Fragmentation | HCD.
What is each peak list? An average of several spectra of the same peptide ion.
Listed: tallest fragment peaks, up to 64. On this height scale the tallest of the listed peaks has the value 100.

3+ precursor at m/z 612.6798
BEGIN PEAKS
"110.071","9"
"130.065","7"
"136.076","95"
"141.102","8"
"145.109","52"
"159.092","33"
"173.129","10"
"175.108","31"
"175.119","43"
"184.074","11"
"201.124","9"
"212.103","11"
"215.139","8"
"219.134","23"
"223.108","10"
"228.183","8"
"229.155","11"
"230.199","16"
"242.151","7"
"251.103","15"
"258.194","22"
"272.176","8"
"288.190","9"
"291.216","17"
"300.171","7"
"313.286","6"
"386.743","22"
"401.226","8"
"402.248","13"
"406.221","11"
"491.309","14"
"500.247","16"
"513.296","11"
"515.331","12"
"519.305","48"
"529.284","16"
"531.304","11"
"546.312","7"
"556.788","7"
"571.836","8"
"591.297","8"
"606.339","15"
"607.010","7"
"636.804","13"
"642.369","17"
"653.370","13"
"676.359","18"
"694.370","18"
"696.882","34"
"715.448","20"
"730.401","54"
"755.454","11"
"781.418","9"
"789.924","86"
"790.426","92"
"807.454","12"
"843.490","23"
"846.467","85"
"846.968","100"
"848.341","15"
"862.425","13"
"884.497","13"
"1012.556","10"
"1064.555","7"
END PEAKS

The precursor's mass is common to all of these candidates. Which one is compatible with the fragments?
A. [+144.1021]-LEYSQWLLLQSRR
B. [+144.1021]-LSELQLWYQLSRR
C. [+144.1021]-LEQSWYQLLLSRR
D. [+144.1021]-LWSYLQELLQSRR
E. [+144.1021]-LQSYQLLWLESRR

Answer: D

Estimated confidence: 0.99
Ions assigned: 136.076 -> imm. Y, 790.426 -> y12²⁺ isotope, 789.924 -> y12²⁺, 145.109 -> tag ion, 175.119 -> y1, 696.882 -> y11²⁺, 159.092 -> imm. W, 258.194 -> b1, 386.743 -> y6²⁺, 694.370 -> b4, 676.359 -> b4-H2O, 642.369 -> y5-NH3, 230.199 -> a1, 529.284 -> y4-NH3, 251.103 -> int SY, 884.497 -> y7-NH3, 653.370 -> y10²⁺, 807.454 -> b5, 531.304 -> b3, 513.296 -> b3-H2O, 755.454 -> y6-NH3, 1012.556 -> y8-NH3, 223.108 -> int SY-CO, 781.418 -> y12-NH3²⁺, 401.226 -> y3-NH3, 571.836 -> y9²⁺, 546.312 -> y4, 1064.555 -> b7, 607.010 -> p-NH3³⁺, 242.151 -> int LQ